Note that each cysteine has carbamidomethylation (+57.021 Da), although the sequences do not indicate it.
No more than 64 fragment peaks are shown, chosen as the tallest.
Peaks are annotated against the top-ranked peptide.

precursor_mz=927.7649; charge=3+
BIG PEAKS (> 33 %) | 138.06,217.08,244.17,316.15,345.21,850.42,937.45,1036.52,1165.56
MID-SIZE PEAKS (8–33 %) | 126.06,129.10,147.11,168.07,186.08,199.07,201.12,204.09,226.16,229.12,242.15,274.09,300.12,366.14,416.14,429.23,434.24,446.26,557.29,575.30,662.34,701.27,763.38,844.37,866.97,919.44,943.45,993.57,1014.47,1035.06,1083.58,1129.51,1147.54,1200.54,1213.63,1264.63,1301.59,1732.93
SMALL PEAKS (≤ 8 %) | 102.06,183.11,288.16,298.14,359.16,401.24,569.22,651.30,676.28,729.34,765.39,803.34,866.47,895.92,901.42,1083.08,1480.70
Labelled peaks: 102.06 -> imm E | 129.10 -> y1-H2O | 147.11 -> y1 | 199.07 -> b2-H2O | 201.12 -> internal EV-CO | 217.08 -> b2 | 226.16 -> y2-H2O | 229.12 -> internal EV | 242.15 -> internal IQ | 244.17 -> y2 | 288.16 -> y5 2+ | 298.14 -> b3-H2O | 316.15 -> b3 | 345.21 -> y3 | 359.16 -> internal ADAT | 401.24 -> a4 | 416.14 -> internal QGDD | 429.23 -> b4 | 446.26 -> y4 | 557.29 -> b5 | 575.30 -> y5 | 662.34 -> y6 | 729.34 -> b7 | 763.38 -> y7 | 844.37 -> b8 | 850.42 -> y8 | 919.44 -> y9-H2O | 937.45 -> y9 | 943.45 -> b9 | 1014.47 -> b10 | 1036.52 -> y10 | 1129.51 -> b11 | 1147.54 -> y11-H2O | 1165.56 -> y11 | 1200.54 -> b12 | 1264.63 -> y12 | 1301.59 -> b13 | 1480.70 -> y14
Matches:
* TDVIQGDDVADATSEVEVSSTSETTPK (99%)
Calculated monoisotopic mass: 2780.2723 Da
Precursor mass error: +0.2 ppm
Explained intensity: 73%
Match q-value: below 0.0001
Protein: E3 SUMO-protein ligase RanBP2 (RANBP2, P49792)
Location: 2480-2506
Stretches of unproven order: T1-D2, G6-D7, S14-E15

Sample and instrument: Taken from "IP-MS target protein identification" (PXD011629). Antibody cross-linked to CNBr-activated Sepharose 4B, pull-down from membrane or nuclear extracts; target band excised from Coomassie-stained SDS-PAGE, in-gel digested; LC-MS/MS on Q Exactive or LTQ Orbitrap Velos. Recorded for this sample: material: SDS-PAGE gel band of immunoprecipitate; treatment: immunoprecipitation with monoclonal antibody; extract: antibody pull-down, in-gel digest. Proteins were subjected to digestion with trypsin. Spectra were acquired by HCD fragmentation.